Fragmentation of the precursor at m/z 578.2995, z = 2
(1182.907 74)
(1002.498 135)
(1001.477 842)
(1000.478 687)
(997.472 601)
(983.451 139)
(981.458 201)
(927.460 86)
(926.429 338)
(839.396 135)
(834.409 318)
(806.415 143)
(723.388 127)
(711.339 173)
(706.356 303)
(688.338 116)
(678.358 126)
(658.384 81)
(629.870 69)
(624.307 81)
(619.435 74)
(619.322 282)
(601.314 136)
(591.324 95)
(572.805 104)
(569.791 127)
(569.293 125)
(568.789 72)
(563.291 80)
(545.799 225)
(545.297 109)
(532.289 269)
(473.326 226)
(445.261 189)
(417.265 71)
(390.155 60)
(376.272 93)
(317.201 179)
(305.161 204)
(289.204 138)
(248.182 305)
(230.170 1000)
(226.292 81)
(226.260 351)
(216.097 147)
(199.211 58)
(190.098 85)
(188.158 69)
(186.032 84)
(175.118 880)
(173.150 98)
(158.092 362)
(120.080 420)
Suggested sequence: [+229.1629]-SQSSSQFR [99%]
Modified residues: a TMT 6/10/11-plex tag on the N-terminus | Chemical formula: C45[13C]4H79N14[15N]O17 | Backbone bonds with an ion: 7 of 7 | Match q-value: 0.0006 | Species: Homo sapiens | Measured neutral mass: 1154.584 Da | Order not shown by the fragments: none
Explained peaks: immonium F at 120.080; y(1)-NH3 at 158.092; y(1) at 175.118; cleaved tag at 230.170; a(1) at 289.204; y(2)-NH3 at 305.161; b(1) at 317.201; a(2) at 417.265; b(2) at 445.261; b(3) at 532.289; prec-H2O^2+ at 569.293; prec-NH3^2+ at 569.791; a(4) at 591.324; b(4)-H2O at 601.314; b(4) at 619.322; y(5) at 624.307; a(5) at 678.358; b(5)-H2O at 688.338; b(5) at 706.356; y(6) at 711.339; a(6) at 806.415; b(6) at 834.409; y(7) at 839.396

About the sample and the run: Sample origin: Homo sapiens. Sample conditions: strain: SaOS-2; material: osteosarcoma cells; tmt mix: MST4 overexpression and empty vector control, three replicates each. The proteins had been digested by trypsin. Recorded with HCD fragmentation (instrument: Orbitrap Fusion).